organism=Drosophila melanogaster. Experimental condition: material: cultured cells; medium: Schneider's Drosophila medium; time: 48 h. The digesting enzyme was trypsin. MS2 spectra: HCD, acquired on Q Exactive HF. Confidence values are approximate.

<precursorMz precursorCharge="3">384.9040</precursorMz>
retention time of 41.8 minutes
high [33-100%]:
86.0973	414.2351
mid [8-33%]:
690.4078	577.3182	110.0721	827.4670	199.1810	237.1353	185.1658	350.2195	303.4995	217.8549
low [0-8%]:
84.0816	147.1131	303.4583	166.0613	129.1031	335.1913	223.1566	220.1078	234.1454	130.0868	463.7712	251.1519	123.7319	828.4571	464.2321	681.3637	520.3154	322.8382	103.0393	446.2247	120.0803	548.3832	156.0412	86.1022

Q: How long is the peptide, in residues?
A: 10 residues long.

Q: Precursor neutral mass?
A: Using (m/z − 1.00728) × 3, the mass is 1151.690 Da.

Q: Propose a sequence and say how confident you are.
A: ILVHLLETSK
Match confidence: 0.99

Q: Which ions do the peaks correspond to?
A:
* 84.08 = Imm-K-NH3
* 86.10 = Imm-L/I
* 110.07 = Imm-H
* 129.10 = y1-H2O
* 130.09 = y1-NH3
* 147.11 = y1
* 199.18 = a2
* 223.16 = internal HL-CO
* 234.15 = y2
* 237.14 = internal VH
* 251.15 = internal HL
* 335.19 = y3
* 350.22 = internal LVH
* 414.24 = y7^2
* 446.22 = y4-H2O
* 463.77 = y8^2
* 464.23 = y4
* 520.32 = y9^2
* 577.32 = y5
* 690.41 = y6
* 827.47 = y7

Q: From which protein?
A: V-type proton ATPase subunit H (VhaSFD, Q9V3J1), residues 372 to 381.